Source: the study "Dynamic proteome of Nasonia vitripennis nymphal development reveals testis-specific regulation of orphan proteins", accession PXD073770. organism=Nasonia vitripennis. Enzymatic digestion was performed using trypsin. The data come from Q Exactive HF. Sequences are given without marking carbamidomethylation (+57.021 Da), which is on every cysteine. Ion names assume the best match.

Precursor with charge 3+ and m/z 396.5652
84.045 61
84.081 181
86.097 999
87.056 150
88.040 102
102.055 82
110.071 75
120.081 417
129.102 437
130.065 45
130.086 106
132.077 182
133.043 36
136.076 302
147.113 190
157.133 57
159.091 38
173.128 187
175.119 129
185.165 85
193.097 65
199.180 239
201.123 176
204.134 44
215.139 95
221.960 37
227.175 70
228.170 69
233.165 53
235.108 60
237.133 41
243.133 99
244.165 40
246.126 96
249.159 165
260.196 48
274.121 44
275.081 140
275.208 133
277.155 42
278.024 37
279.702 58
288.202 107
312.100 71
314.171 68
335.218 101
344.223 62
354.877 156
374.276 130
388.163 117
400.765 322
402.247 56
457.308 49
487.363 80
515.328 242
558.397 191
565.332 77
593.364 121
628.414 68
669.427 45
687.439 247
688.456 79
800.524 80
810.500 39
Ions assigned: 147.113 = y1 +K, 275.208 = y2 +K, 374.276 = y3 +V, 487.363 = y4 +L, 558.397 = y5 +A, 279.702 = y5^2+, 687.439 = y6 +E, 344.223 = y6^2+, 800.524 = y7 +I, 400.765 = y7^2+, 457.308 = y8^2+ +L, 275.081 = b2 +NC, 388.163 = b3 +L, 129.102 = y1-H2O, 130.086 = y1-NH3, 669.427 = y6-H2O, 335.218 = y6-H2O^2+, 87.056 = a1, 314.171 = internal IEA, 84.045 = imm(E-H2O), 84.081 = imm(K-NH3), 86.097 = imm(L/I), 102.055 = imm(E), 133.043 = imm(C(cam))
Possible identities:
1) NCLIEALVKK | confident
Modified residues: only the fixed ones; Error: -0.5 ppm; Intensity explained: 49%; Neutral mass: 1186.674 Da; Residues whose order the peaks leave open: N1-C2